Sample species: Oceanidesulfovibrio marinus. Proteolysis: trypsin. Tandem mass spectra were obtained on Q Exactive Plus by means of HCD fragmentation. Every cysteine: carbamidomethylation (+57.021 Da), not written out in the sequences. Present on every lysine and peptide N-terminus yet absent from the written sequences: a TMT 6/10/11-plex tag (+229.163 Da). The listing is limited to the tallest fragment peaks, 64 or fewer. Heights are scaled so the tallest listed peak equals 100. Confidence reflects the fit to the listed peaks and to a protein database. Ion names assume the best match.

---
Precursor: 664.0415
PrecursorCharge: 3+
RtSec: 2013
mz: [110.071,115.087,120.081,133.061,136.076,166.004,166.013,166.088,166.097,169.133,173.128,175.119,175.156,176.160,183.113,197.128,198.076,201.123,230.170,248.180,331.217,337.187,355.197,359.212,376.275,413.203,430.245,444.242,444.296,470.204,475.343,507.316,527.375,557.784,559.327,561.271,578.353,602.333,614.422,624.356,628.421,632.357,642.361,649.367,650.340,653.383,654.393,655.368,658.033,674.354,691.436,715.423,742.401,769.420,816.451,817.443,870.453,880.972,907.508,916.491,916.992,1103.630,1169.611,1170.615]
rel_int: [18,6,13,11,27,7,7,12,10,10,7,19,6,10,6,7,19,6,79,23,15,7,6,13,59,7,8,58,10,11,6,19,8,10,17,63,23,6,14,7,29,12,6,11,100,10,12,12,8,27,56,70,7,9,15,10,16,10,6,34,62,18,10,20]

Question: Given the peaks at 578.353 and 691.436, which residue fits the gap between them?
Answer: Delta = 113.083; match: leucine or isoleucine (L/I) (residue mass 113.084).

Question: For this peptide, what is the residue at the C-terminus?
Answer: K (lysine).

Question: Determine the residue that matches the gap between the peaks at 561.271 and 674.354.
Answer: The spacing comes out at 113.083. That corresponds to leucine or isoleucine (L/I), residue mass 113.084.

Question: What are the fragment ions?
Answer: y1 at 376.275, y2 at 507.316, y3 at 578.353, y4 at 691.436, y6 at 907.508, y8 at 1103.630, y11++ at 715.423, y13++ at 816.451, b1 at 359.212, b3 at 561.271, b4 at 674.354, b6++ at 444.242, b10++ at 650.340, b12++ at 742.401, b6-NH3 at 870.453, a1 at 331.217, parent-H2O+++ at 658.033, internal-PV-CO at 169.133, internal-VT-CO at 173.128, internal-VT-H2O at 183.113, internal-PV at 197.128, internal-VT at 201.123, internal-PVTD at 413.203, intact tag at 230.170

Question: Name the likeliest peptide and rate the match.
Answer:
1. ESDLGRPVTDIAMK, 99%

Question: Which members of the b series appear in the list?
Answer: b1, b3, b4, b6, b10 and b12.

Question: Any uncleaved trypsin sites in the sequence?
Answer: Zero missed sites.

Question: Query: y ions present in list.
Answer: y1, y2, y3, y4, y6, y8, y11 and y13.